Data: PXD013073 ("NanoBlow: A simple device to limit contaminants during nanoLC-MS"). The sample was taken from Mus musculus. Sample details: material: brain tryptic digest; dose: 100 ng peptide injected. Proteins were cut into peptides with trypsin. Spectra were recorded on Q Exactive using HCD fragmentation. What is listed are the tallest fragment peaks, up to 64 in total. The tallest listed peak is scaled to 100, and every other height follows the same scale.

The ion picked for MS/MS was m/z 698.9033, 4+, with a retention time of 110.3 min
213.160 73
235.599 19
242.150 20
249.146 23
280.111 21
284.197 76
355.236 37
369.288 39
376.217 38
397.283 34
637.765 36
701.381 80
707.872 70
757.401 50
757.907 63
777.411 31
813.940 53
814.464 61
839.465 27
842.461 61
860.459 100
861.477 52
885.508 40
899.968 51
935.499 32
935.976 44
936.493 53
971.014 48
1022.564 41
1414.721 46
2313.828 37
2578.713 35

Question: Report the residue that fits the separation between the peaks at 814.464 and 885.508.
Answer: They sit 71.044 apart, and that matches alanine (A) (residue mass 71.037).

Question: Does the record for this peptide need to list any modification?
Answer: No modification to report.

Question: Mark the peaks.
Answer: 376.217 y(3), 701.381 y(6), 814.464 y(7), 885.508 y(8), 1022.564 y(9), 1414.721 y(12), 707.872 y(12)++, 757.401 y(13)++, 813.940 y(14)++, 842.461 y(15)++, 899.968 y(16)++, 935.499 y(17)++, 971.014 y(18)++, 213.160 b(2), 284.197 b(3), 397.283 b(4), 369.288 a(4), 242.150 int(GIA), 355.236 int(ALIG), 757.907 y(13)++ isotope

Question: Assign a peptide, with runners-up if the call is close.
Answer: VIALIGIATAADGLVTQYHALPVETQK
Certainty: 0.99

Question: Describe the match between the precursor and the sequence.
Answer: Compared with the calculated m/z (698.8944), the error amounts to +12.8 ppm.

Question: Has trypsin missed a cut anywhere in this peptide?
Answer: Zero missed sites.